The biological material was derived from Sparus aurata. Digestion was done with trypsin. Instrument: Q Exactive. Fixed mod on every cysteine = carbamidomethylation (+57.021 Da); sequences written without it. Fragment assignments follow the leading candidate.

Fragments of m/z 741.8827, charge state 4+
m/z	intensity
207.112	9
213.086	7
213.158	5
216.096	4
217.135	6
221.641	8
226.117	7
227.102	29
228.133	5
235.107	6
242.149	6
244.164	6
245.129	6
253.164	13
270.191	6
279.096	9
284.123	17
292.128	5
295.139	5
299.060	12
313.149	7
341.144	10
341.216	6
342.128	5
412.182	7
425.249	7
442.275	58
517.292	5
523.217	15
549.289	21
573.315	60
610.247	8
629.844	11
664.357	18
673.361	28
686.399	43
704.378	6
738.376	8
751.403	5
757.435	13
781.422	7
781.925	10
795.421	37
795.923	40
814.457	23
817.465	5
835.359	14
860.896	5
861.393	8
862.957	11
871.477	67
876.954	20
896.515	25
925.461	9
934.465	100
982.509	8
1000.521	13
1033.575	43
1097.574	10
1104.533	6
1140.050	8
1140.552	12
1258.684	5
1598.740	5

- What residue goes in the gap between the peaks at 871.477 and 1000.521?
  With a residue mass of 129.043, glutamate (E) matches the gap of 129.044.

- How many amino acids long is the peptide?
  Residue count: 27.

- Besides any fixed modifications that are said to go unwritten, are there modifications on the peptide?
  No.

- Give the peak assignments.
  int DP 213.09 | int QS 216.10 | y4^2+ 221.64 | int PQ 226.12 | int PE 227.10 | int GAI 242.15 | int PF 245.13 | b2-NH3 253.16 | b2 270.19 | int YD 279.10 | int PEG 284.12 | int PQS-H2O 295.14 | int PQS 313.15 | int PEGG 341.14 | int DPE 342.13 | int PEGGA 412.18 | y4-NH3 425.25 | y4 442.28 | b9^2+ 517.29 | int PFYD 523.22 | y11^2+ 549.29 | y5 573.32 | b11^2+ 629.84 | b12-H2O^2+ 664.36 | b12^2+ 673.36 | y6 686.40 | y7 757.44 | b14^2+ 795.42 | b14^2+ isotope 795.92 | y8 814.46 | y9 871.48 | b15^2+ 876.95 | b8 896.52 | b16-H2O^2+ 925.46 | b16^2+ 934.47 | y10-H2O 982.51 | y10 1000.52 | b9 1033.58 | y11 1097.57 | b20^2+ 1104.53 | b21^2+ 1140.05 | b21^2+ isotope 1140.55 | b11 1258.68

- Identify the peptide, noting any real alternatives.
  IRPLTSLDHPQSPFYDPEGGAIMPVAR
Match confidence: 0.99